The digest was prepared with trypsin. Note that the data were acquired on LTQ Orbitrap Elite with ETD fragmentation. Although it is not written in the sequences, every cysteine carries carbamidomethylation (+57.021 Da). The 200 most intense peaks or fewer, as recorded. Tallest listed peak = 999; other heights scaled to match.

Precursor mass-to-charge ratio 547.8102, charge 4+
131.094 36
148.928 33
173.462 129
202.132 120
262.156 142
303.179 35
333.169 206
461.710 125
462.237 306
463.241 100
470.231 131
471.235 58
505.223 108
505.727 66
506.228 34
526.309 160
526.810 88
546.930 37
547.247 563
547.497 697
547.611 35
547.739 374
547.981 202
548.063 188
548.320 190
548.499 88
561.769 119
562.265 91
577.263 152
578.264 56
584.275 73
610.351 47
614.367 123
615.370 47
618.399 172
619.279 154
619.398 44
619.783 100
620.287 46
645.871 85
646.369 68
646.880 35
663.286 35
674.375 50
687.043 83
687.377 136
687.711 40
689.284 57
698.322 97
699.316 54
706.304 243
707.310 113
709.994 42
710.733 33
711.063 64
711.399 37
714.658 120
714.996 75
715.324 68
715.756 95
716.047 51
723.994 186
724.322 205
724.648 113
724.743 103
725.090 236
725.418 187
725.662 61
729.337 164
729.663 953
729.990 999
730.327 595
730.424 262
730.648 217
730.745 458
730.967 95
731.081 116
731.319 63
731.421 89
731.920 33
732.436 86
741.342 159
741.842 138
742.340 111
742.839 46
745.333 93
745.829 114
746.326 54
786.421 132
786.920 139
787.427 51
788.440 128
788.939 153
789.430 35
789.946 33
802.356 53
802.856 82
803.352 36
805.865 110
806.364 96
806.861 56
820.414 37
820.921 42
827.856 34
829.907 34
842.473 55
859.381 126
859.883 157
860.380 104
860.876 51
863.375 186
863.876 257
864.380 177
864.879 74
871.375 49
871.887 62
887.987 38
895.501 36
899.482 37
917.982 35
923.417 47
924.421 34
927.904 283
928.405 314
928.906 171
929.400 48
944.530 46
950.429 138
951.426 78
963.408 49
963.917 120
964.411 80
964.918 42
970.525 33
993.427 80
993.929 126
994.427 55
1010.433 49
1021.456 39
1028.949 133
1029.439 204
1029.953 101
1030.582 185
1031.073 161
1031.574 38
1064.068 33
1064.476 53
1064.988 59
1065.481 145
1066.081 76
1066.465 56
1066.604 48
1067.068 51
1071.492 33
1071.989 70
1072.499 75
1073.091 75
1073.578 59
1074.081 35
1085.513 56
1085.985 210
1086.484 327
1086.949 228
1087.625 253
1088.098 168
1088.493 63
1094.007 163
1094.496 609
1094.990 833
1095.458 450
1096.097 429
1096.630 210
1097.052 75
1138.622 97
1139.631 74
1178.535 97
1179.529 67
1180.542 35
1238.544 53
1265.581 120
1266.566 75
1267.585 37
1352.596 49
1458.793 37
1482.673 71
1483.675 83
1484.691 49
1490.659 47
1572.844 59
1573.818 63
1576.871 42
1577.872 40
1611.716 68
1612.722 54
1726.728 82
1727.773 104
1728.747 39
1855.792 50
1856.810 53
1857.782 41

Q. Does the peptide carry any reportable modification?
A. No, nothing to report.

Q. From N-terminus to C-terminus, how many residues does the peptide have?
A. Its length is 20 residues.

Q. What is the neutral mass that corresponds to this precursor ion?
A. The neutral mass is 2187.212 Da, from (m/z − 1.00728) × 4.

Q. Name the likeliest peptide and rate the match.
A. LKPYVNYRAPAGIDTPLTAK
Confidence: firm

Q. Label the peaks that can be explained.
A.
| m/z | ion |
|---|---|
| 618.40 | c5 |
| 526.31 | c8++ |
| 788.94 | c14++ 13C |
| 786.92 | z15++ 13C |
| 687.38 | c19+++ 13C |
| 786.42 | z15++ |
| 788.44 | c14++ |
| 614.37 | z6 |
| 202.13 | z2 |
| 1138.62 | z12 |
| 526.81 | c8++ 13C |
| 732.44 | c6 |
| 645.87 | c11++ |
| 687.04 | c19+++ |
| 1139.63 | z12+H |
| 646.37 | c11++ 13C |
| 1572.84 | z15+H |
| 842.47 | z8 |
| 787.43 | z15++ 13C2 |
| 674.38 | c12++ |
| 610.35 | c10++ |
| 615.37 | z6+H |
| 619.40 | c5 13C |
| 687.71 | c19+++ 13C2 |
| 1458.79 | z14+H |
| 899.48 | z9 |
| 131.09 | z1 |
| 895.50 | c7 |
| 303.18 | z3 |
| 970.53 | z10 |

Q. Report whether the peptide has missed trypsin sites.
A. 1; cleavage was missed after R8.

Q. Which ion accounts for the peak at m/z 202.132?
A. At m/z 202.132 the ion is z2, which denotes the last 2 residues (AK), charge 1+.

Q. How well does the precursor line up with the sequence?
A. The calculated value is m/z 547.8086, and the resulting error is +3.0 ppm.